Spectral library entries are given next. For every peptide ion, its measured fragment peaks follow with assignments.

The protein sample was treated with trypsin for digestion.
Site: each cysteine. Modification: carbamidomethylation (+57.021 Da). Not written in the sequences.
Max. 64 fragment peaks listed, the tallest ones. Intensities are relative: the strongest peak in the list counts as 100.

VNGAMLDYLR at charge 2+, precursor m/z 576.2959
86.104 67
104.060 33
120.089 35
175.126 41
185.180 35
201.088 41
201.131 50
213.081 33
221.106 33
229.123 41
249.106 33
288.212 41 y2
299.108 25
339.118 27
361.181 27
397.214 25 y6-NH3(2+)
413.208 33
434.246 60 y3-NH3
447.182 25
451.268 61 y3
462.166 25
485.237 17
497.246 17
505.216 19
509.224 17
521.181 17
523.227 19 int. MLDY
558.244 17
566.301 41 y4
679.381 44 y5
707.323 17
741.333 17
810.413 100 y6
834.384 17
856.342 17
861.431 17
869.437 75
870.424 27
881.449 17 y7
938.462 85 y8
992.449 17
1035.463 17 y9-NH3
1099.354 17
1099.544 19
Est. probability: 0.99

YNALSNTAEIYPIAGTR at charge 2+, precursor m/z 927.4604
86.103 9
136.080 29 a1
173.101 15
175.123 36 y1
183.156 11
201.123 15 int. LS
211.160 11
215.148 9
216.103 24 int. NT
233.100 52
233.139 10
241.134 9
243.139 12 int. EI
250.127 15 a2
261.090 19 b2-NH3
261.114 9
278.115 100 b2
285.131 16
287.129 12
302.135 9 int. TAE
304.138 12
314.179 11 int. AEI
331.127 9
347.123 10
349.154 35 b3
349.168 23
356.171 11
356.207 12
361.161 10
368.200 13
381.149 12
387.203 17 y4-NH3
404.227 13 y4
417.211 14
445.244 16 int. YPIA
562.308 9
588.299 9
596.342 12 y11(2+)
597.323 12 y6-NH3
598.299 10
607.328 11
614.336 17
614.357 36 y6
614.409 11
760.392 9 y7-NH3
777.390 13
777.432 30 y7
805.469 11
856.389 11
890.459 11
890.503 29 y8
1001.523 11 y9-H2O
1019.511 17
1019.545 19 y9
1090.556 21
1090.614 17 y10
1173.615 12 y11-H2O
1191.576 11
1191.646 15 y11
1305.699 13 y12
1374.701 15 y13-H2O
1392.635 17
1392.694 32 y13
1392.763 15
Est. probability: 0.99